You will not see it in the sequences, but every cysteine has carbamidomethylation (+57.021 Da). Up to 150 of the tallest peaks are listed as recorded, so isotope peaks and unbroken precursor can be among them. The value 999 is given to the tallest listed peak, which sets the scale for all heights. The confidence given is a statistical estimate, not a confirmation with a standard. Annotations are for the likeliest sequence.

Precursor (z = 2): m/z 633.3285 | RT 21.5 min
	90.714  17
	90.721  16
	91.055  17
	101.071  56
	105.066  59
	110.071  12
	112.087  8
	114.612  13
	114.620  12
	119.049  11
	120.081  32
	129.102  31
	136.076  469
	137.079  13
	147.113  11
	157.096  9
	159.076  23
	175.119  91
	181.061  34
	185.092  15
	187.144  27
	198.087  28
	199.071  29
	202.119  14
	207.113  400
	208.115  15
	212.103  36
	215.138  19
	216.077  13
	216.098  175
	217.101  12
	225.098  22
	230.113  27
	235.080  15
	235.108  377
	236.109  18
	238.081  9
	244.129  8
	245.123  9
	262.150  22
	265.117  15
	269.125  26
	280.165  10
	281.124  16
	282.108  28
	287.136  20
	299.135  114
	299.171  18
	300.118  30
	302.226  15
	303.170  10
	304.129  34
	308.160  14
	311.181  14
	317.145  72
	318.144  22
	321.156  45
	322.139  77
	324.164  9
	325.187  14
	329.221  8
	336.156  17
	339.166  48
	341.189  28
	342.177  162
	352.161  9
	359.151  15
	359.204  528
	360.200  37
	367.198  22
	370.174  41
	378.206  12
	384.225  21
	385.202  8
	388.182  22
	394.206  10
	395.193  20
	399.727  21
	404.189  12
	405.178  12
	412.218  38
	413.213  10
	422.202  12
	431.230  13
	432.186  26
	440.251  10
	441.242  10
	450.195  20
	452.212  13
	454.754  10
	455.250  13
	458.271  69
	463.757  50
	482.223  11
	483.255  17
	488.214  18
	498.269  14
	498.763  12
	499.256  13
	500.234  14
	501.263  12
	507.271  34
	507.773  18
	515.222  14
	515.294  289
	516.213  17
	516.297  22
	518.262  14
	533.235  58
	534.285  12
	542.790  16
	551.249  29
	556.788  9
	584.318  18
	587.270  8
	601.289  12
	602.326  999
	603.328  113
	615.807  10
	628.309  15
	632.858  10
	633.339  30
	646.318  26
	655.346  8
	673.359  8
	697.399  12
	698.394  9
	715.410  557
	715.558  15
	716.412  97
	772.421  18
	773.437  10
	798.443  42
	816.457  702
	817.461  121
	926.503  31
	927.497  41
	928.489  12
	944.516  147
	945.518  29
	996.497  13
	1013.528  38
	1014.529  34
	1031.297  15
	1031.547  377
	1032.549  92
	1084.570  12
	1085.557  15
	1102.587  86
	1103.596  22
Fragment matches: 101.071: imm(Q), 112.087: imm(R-NH3), 129.102: GV-CO internal, 136.076: imm(Y), 137.079: imm(Y) iso1, 157.096: GV internal, 159.076: AS internal, 175.119: y1, 185.092: PS internal, 187.144: TI-CO internal, 198.087: SQ-H2O internal, 202.119: QT-CO internal, 207.113: a2, 208.115: a2 iso1, 212.103: QT-H2O internal, 215.138: TI internal, 216.098: SQ internal, 217.101: SQ internal iso1, 230.113: QT internal, 235.108: b2, 236.109: b2 iso1, 244.129: SGV internal, 245.123: y2-NH3, 262.150: y2, 269.125: ASQ-H2O internal, 287.136: ASQ internal, 299.135: SQT-H2O internal, 304.129: b3-H2O, 317.145: SQT internal, 322.139: b3, 342.177: y3-NH3, 359.204: y3, 388.182: ASQT internal, 399.727: y8-H2O++, 422.202: a4, 432.186: b4-H2O, 441.242: y4-NH3, 450.195: b4, 458.271: y4, 463.757: y9-H2O++, 498.269: y5-NH3, 507.271: y10-H2O++, 507.773: y10-H2O++ iso1, 515.294: y5, 516.297: y5 iso1, 533.235: b5-H2O, 542.790: y11-H2O++, 551.249: b5, 584.318: y6-H2O, 602.326: y6, 603.328: y6 iso1, 646.318: b6-H2O, 697.399: y7-H2O, 715.410: y7, 716.412: y7 iso1, 798.443: y8-H2O, 816.457: y8, 817.461: y8 iso1, 926.503: y9-H2O, 927.497: y9-NH3, 944.516: y9, 945.518: y9 iso1, 1013.528: y10-H2O, 1014.529: y10-H2O iso1, 1031.547: y10, 1032.549: y10 iso1, 1084.570: y11-H2O, 1085.557: y11-NH3, 1102.587: y11, 1103.596: y11 iso1
Matches:
  YASQTISGVPSR	confident, 99%
Mods: none
Formula: C54H88N16O19
Calculated monoisotopic mass: 1264.6412 Da
Precursor error: +1.0 ppm
Bonds covered: 11 of 11
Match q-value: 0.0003
Measured neutral mass: 1264.642 Da

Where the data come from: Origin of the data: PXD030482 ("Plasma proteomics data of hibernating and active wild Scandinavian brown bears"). The analysed material came from Ursus arctos arctos. The digest was prepared with trypsin. The instrument was Q Exactive HF, and the fragmentation method was HCD.